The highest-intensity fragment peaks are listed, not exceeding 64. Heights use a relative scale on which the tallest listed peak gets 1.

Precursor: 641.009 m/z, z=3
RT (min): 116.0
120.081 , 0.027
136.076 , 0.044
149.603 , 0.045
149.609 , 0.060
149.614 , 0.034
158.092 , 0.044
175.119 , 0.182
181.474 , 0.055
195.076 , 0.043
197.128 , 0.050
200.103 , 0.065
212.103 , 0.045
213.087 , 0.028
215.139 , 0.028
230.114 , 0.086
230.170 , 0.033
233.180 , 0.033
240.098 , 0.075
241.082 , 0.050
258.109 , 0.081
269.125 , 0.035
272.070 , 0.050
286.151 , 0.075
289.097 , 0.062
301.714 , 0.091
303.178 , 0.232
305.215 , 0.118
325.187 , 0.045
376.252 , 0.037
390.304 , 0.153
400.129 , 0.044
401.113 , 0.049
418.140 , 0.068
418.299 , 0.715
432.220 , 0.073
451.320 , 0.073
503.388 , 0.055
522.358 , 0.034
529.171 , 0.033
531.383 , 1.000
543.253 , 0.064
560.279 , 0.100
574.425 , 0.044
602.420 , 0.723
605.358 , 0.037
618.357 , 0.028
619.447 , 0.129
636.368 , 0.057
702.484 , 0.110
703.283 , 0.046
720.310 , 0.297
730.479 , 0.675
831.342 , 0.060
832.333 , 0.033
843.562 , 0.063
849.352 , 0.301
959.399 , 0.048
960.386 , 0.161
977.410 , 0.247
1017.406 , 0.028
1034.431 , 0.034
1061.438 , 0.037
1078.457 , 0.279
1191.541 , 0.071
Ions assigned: 531.383 is b2, 602.420 is b3, 418.299 is b1, 730.479 is b4, 849.352 is y6, 720.310 is y5, 1078.457 is y8, 977.410 is y7, 303.178 is y2, 175.119 is y1, 960.386 is y7-NH3, 390.304 is a1, 305.215 is tag ion, 702.484 is a4, 560.279 is y4, 230.114 is TQ internal, 258.109 is QE internal, 240.098 is QE-H2O internal, 286.151 is y2-NH3, 432.220 is y3, 1191.541 is y9, 418.140 is QEC(+57.02) internal, 200.103 is AQ internal, 543.253 is y4-NH3, 843.562 is b5, 289.097 is C(+57.02)Q internal, 831.342 is y6-H2O, 503.388 is a2, 197.128 is LT-H2O internal, 959.399 is y7-H2O, 703.283 is y5-NH3, 212.103 is TQ-H2O internal, 400.129 is QEC(+57.02)-H2O internal, 158.092 is y1-NH3, 574.425 is a3, 1061.438 is y8-NH3, 832.333 is y6-NH3, 215.139 is LT internal
Proposed peptide: (+304.21)-LLAQLTQEC(+57.02)QEQR
Conf.: confident
Formula: C74[13C]7H138N22[15N]2O27S | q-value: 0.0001 | Organism: Mus musculus | Observed mass: 1920.005 Da

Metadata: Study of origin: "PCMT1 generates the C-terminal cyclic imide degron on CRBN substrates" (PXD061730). The study's record names Homo sapiens and Mus musculus. Sample details: run type: fraction series; material: hippocampus; tmt channels: wild type and Crbn knockout mice (4 each); fraction: 14. Proteins were subjected to digestion with trypsin. Note that the data were acquired on Orbitrap Eclipse with HCD fragmentation.